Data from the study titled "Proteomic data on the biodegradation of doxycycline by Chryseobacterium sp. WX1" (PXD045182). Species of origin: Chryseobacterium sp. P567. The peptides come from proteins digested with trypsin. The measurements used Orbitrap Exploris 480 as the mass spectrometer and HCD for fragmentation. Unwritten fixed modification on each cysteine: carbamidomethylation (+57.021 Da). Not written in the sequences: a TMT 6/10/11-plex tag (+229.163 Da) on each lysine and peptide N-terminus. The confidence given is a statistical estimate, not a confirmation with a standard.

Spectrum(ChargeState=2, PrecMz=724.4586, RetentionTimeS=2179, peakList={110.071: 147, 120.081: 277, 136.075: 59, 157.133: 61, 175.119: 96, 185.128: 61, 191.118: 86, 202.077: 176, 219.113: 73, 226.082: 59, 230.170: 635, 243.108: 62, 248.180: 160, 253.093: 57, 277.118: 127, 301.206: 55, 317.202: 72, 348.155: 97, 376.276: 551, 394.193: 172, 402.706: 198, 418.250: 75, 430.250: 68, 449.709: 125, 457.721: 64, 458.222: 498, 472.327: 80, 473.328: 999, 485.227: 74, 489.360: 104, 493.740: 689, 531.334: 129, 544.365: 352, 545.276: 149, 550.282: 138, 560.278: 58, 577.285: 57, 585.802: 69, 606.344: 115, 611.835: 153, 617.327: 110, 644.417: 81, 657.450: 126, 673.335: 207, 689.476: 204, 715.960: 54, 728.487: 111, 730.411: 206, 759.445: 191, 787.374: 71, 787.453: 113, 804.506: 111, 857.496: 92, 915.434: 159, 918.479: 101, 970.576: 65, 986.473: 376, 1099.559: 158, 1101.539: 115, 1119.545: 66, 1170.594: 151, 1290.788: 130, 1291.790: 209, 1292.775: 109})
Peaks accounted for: y1 376.276; y2 489.360; y4 689.476; y5 804.506; b1 317.202; b2 418.250; b3 531.334; b4 644.417; b5 759.445; intact tag 230.170
Proposed sequence: STLLN(+0.98)SLLK, 99%
Mods: deamidation on N5
Chemical formula: C60[13C]8H120N12[15N]2O19
Error: -2.5 ppm
Cleavages seen: 7 of 8
Protein match: tRNA modification GTPase MnmE (mnmE, A0A411DKM1)
Residues: 231-239
Measured neutral mass: 1446.903 Da